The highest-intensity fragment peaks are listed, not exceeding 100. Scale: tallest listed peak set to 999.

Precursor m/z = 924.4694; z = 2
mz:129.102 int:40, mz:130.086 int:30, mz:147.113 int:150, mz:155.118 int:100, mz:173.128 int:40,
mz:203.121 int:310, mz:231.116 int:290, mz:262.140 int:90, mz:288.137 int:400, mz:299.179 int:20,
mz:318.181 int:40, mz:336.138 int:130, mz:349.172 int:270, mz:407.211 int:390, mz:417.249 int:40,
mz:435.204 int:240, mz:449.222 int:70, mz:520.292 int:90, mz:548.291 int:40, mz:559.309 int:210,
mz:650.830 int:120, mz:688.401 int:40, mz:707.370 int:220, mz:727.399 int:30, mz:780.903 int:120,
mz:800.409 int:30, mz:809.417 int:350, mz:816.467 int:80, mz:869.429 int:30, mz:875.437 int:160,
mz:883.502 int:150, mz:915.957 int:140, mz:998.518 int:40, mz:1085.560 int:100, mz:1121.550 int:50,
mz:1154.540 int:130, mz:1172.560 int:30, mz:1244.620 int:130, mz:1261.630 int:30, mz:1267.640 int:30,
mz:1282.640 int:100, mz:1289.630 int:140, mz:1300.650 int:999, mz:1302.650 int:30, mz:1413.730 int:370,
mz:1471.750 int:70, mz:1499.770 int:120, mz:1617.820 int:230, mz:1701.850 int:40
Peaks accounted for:
  147.113 y1 +K
  262.140 y2 +D
  349.172 y3 +S
  559.309 y5 +PI
  727.399 y7 +PA
  883.502 y8 +R
  998.518 y9 +D
  1085.560 y10 +S
  1300.650 y13 +GGT
  650.830 y13++
  1413.730 y14 +I
  707.370 y14++
  780.903 y15++ +F
  1617.820 y16 +G
  809.417 y16++
  231.116 b2 +VM
  288.137 b3 +G
  435.204 b4 +F
  548.291 b5 +I
  1121.550 b11
  1289.630 b13 +PA
  1499.770 b15 +PI
  129.102 y1-H2O
  130.086 y1-NH3
  1282.640 y13-H2O
  800.409 y16-H2O++
  203.121 a2
  407.211 a4
  520.292 a5
  1261.630 a13
  915.957 precursor-NH3++
  318.181 internal GFI
  336.138 internal MGF
  449.222 internal MGFI
Potential peptides:
#1 VMGFIGGTSDRPAPISDK (confident, 99%)
Mods: none
Molecular formula: C80H130N22O26S
Theoretical neutral mass: 1846.9247 Da
Bond coverage: 12 of 17
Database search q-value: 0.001
Neutral mass: 1846.924 Da

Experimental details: Proteins were subjected to digestion with trypsin. Which instrument? Q Exactive.